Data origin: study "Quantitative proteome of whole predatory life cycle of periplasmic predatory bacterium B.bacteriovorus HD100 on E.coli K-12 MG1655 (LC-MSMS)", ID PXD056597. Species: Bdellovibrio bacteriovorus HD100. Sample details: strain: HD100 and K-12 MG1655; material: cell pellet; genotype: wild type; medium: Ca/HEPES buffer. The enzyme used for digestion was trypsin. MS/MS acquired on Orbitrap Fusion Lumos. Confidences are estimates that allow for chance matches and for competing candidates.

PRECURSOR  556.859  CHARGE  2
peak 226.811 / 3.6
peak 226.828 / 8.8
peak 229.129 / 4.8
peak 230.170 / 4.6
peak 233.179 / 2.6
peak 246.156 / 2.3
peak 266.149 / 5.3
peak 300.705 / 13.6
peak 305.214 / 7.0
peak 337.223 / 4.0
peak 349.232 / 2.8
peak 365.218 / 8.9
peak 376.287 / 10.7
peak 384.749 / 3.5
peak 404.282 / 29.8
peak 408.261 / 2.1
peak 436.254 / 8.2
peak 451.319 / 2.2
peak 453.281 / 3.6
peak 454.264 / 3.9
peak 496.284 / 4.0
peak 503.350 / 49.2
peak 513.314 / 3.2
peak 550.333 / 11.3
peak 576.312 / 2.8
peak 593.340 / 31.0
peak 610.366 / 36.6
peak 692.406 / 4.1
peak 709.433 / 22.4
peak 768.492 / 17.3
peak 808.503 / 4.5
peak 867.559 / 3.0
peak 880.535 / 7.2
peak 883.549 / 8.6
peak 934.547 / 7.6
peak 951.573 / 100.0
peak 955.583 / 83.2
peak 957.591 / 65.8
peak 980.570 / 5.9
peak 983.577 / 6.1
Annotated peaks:
m/z 503.35: b2
m/z 610.37: y6
m/z 593.34: y6-NH3
m/z 404.28: b1
m/z 709.43: y7
m/z 768.49: b5
m/z 376.29: a1
m/z 365.22: int. VPPA
m/z 436.25: int. PPAVA
m/z 305.21: whole tag
m/z 266.15: int. PPA
m/z 229.13: y2-NH3
m/z 692.41: y7-NH3
m/z 496.28: y5-NH3
m/z 513.31: y5
m/z 867.56: b6
m/z 246.16: y2
ID: (tmtpro)-VVPPAVAR (0.98)
Mods: a TMTpro tag on the N-terminus; Chemical formula: C45[13C]7H90N12[15N]2O12; Matched intensity: 41%; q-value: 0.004; Residues whose order the peaks leave open: P4-A5, A7-R8